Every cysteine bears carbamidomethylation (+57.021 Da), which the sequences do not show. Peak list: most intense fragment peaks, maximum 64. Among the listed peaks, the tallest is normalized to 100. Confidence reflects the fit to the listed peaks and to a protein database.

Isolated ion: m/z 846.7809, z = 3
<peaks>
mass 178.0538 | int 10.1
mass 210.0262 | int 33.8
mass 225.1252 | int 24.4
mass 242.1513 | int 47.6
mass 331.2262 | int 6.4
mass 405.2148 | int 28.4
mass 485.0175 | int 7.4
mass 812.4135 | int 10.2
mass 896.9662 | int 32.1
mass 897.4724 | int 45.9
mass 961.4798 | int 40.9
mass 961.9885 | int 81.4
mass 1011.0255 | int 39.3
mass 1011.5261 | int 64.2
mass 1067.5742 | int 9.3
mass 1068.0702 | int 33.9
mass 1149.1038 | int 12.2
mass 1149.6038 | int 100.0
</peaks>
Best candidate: LQYLVEGIAESVVEVAQYSERR
Chance of being right: 90%
Modifications: none; Formula: C112H180N30O37; Bond coverage: 6 of 21; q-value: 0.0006; Neutral mass: 2537.321 Da
Peaks accounted for: b2-NH3 = 225.13; b2 = 242.15; y2 = 331.23; b3 = 405.21; y16 2+ = 896.97; y16 2+ isotope = 897.47; y17 2+ = 961.48; y17 2+ isotope = 961.99; y18 2+ = 1011.03; y18 2+ isotope = 1011.53; y19 2+ = 1067.57; y20 2+ = 1149.10

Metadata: Species listed for the study: Leishmania tarentolae and Trypanosoma cruzi strain CL Brener. Protease used: trypsin. Data acquired on Q Exactive.